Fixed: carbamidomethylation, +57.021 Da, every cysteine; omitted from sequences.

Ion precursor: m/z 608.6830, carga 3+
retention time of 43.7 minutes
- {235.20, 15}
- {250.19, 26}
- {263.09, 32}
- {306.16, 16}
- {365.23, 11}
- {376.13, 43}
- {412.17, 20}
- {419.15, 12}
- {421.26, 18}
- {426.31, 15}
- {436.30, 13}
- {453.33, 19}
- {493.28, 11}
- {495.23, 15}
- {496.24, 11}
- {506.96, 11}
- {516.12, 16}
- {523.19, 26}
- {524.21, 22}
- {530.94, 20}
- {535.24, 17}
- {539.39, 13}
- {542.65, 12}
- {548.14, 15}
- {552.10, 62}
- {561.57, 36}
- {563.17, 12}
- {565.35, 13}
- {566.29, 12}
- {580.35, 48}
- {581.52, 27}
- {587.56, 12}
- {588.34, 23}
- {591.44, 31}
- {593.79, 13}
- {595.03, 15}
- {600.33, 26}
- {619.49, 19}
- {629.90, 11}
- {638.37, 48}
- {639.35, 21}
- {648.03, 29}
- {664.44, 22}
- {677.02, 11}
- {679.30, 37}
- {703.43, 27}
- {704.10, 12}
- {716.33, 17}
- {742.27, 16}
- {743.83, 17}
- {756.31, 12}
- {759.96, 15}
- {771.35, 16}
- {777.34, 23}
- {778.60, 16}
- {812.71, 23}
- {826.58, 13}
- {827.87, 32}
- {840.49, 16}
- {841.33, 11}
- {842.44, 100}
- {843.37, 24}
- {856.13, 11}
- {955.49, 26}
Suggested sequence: LSGPNLK(+6)M(ox)PSLEVSVPK(+6)
Estimated probability: 80%
Other possibilities: LSGPNLK(+6)MP(ox)SLEVSVPK(+6) (confidence 20%)
The peaks do not settle the modification site.
Protein match: AHNAK nucleoprotein (Ahnak, E9Q616)
Residues: 4677-4693
Observed mass: 1823.027 Da
Peak labels under the best match:
  250.19 y2
  436.30 y4
  535.24 y5
  664.44 y6
  716.33 b7
  777.34 y7
  812.71 y15^2
  856.13 y16^2

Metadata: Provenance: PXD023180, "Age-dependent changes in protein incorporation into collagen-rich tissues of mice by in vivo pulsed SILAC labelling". Sample from Mus musculus. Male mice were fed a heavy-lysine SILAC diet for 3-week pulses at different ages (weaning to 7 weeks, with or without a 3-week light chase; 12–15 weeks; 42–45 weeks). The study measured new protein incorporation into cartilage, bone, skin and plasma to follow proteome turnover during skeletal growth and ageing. Recorded for this sample: treatment: pulsed SILAC heavy lysine diet. The proteins underwent trypsin digestion. Ion dissociation was performed by CID. Fragments were measured at unit resolution, so match them within 0.5 m/z.